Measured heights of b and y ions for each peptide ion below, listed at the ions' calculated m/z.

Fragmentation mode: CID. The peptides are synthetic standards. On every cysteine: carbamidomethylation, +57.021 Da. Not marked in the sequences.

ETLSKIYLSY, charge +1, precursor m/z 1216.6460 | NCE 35
431.214=4 b4
559.309=12 b5
658.345=1 y5
672.393=56 b6
786.440=8 y6
835.456=44 b7
873.472=9 y7
948.540=100 b8
986.556=4 y8
1035.572=75 b9
1087.603=4 y9

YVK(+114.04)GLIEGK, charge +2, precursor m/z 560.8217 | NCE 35
204.134=16 y2
223.634=2 y4²⁺
263.139=17 b2
333.177=18 y3
429.756=68 y7²⁺
446.261=20 y4
479.290=21 y8²⁺
487.769=2 b8²⁺
505.277=57 b3
616.366=98 y6
675.382=10 b5
788.466=20 b6
858.504=100 y7
917.509=25 b7
957.573=2 y8
974.531=4 b8

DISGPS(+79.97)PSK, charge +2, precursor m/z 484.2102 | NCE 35
229.118=30 b2
298.128=2 y5²⁺
316.150=8 b3
331.198=3 y3
370.155=11 y7²⁺
373.172=2 b4
426.697=9 y8²⁺
470.225=3 b5
595.249=9 y5
637.223=1 b6
652.270=17 y6
739.302=100 y7